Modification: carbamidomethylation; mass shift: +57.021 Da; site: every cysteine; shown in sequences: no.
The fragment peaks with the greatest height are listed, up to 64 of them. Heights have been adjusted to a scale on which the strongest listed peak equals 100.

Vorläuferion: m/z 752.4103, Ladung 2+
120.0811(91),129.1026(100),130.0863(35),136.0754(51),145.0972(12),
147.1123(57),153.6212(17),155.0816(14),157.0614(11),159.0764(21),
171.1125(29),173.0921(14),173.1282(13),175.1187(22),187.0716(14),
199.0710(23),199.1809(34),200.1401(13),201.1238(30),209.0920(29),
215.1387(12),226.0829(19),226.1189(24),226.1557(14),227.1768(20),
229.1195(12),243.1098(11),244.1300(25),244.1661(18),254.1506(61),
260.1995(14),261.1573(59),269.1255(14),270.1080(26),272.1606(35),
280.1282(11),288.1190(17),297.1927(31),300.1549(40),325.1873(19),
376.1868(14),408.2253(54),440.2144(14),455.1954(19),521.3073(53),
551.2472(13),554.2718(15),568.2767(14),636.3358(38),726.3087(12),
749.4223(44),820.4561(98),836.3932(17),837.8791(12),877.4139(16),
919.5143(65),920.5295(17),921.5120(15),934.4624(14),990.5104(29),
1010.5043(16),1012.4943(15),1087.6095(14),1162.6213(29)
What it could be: {"IGTANQVALDLFNK": "confident, 99%"}
Mods: none; Calculated monoisotopic mass: 1502.8093 Da; Matched intensity: 61%; Bond coverage: 10 of 13; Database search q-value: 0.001; Neutral mass: 1502.806 Da
Annotation:
147.1123: y1
261.1573: y2
408.2253: y3
521.3073: y4
636.3358: y5
749.4223: y6
820.4561: y7
919.5143: y8
171.1125: b2
272.1606: b3
129.1026: y1-H2O
130.0863: y1-NH3
244.1300: y2-NH3
254.1506: b3-H2O
325.1873: b4-H2O
440.2144: b5-NH3
568.2767: b6-NH3
244.1661: a3
145.0972: int(TA-CO)
155.0816: int(TA-H2O)
159.0764: int(GT)
173.0921: int(TA)
201.1238: int(LD-CO)
229.1195: int(LD)
243.1098: int(NQ)
300.1549: int(ALD)
376.1868: int(DLF)
120.0811: Imm-F

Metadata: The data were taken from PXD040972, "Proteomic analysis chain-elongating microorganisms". Cleavage enzyme: trypsin. How were the spectra acquired? On Q Exactive, using HCD.